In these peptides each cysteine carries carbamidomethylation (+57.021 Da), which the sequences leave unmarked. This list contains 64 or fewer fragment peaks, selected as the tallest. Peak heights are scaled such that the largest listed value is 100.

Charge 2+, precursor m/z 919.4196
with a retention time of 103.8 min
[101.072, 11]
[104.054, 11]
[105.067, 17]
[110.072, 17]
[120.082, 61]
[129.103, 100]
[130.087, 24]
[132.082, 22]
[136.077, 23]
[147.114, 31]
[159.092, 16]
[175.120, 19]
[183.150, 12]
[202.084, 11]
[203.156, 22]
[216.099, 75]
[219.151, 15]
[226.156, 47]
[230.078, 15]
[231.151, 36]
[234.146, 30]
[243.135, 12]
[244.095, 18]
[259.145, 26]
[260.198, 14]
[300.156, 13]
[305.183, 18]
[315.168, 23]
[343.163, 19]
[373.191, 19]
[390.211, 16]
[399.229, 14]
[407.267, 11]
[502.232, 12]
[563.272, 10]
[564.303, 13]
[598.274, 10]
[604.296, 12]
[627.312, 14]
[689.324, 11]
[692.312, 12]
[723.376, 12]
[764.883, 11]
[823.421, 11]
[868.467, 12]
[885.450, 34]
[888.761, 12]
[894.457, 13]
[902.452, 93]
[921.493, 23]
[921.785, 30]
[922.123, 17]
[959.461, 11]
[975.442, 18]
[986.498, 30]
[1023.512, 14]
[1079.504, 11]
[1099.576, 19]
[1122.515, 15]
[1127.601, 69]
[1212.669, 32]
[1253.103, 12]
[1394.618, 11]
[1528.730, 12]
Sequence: SQVEWENDFVDNDIK (confidence 99%)
Modified residues: none; Formula: C80H116N20O30; Monoisotopic mass: 1836.8166 Da; Matched intensity: 27%; Backbone bonds with an ion: 7 of 14; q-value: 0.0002; Organism: Candida albicans; Measured neutral mass: 1836.825 Da; Stretches of unproven order: S1-Q2, W5-E6, N7-V10, D11-D13
Identified fragments:
y1 147.114
y2 260.198
y5 604.296
y9 1079.504
y11 1394.618
b2 216.099
b3 315.168
y1-H2O 129.103
y1-NH3 130.087
immonium Q 101.072
immonium F 120.082
immonium W 159.092

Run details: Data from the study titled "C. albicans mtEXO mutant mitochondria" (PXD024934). The biological source of the sample is Candida albicans. Experimental condition: material: isolated mitochondria; extract: FASP trypsin digest. The sample was digested using trypsin. Data were collected with HCD fragmentation on LTQ Orbitrap Elite.